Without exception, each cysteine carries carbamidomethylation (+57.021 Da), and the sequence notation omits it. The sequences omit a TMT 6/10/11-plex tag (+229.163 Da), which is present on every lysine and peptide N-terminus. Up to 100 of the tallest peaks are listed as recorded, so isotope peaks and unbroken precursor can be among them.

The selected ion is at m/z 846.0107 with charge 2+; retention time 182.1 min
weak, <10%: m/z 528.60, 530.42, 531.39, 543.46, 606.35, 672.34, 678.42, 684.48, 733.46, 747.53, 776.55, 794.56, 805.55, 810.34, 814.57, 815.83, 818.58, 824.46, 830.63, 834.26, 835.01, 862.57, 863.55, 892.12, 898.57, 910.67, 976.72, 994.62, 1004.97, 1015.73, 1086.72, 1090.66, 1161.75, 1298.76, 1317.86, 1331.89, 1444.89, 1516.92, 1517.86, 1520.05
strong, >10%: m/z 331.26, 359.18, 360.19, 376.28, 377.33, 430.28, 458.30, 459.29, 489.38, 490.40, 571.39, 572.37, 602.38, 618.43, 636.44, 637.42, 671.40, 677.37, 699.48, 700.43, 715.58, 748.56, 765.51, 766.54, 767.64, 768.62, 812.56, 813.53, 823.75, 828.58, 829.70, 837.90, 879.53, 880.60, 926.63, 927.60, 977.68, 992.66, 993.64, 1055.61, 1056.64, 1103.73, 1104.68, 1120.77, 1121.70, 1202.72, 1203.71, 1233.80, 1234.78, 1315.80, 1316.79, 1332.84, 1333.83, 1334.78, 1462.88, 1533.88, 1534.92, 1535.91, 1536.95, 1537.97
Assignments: 331.26: a1; 359.18: b1; 360.19: b1 iso1; 376.28: y1; 377.33: y1 iso1; 430.28: a2; 458.30: b2; 459.29: b2 iso1; 489.38: y2; 490.40: y2 iso1; 543.46: a3; 571.39: b3; 618.43: y3-H2O; 636.44: y3; 671.40: a4; 699.48: b4; 747.53: y4-H2O; 748.56: y4-NH3; 765.51: y4; 766.54: y4 iso1; 794.56: b5-H2O; 812.56: b5; 862.57: y5-NH3; 879.53: y5; 898.57: a6; 926.63: b6; 992.66: y6; 1055.61: b7; 1103.73: y7-NH3; 1120.77: y7; 1202.72: b8; 1233.80: y8; 1298.76: b9-NH3; 1315.80: b9; 1332.84: y9
Leading candidate: EVLQLNEFLK
How sure: very strong, 99%
Chemical formula: C73[13C]8H133N15[15N]2O21
Calculated mass: 1690.0071 Da
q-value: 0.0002
Order not fixed by the main ion series: none

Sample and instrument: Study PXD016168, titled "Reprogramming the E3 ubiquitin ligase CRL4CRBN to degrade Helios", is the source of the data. Sample organism: Homo sapiens. The sample: run type: fraction series; strain: Jurkat; material: cells; health: T-cell acute lymphoblastic leukemia cell line; time: 4 hours; tmt channels: vehicle (DMSO) x3, ALV1 1 µM, ALV2 1 µM; fraction: 9. Digestion was done with trypsin. Instrument: Orbitrap Fusion Lumos; fragmentation: CID. Low-resolution MS/MS; allow 0.5 m/z on fragment masses.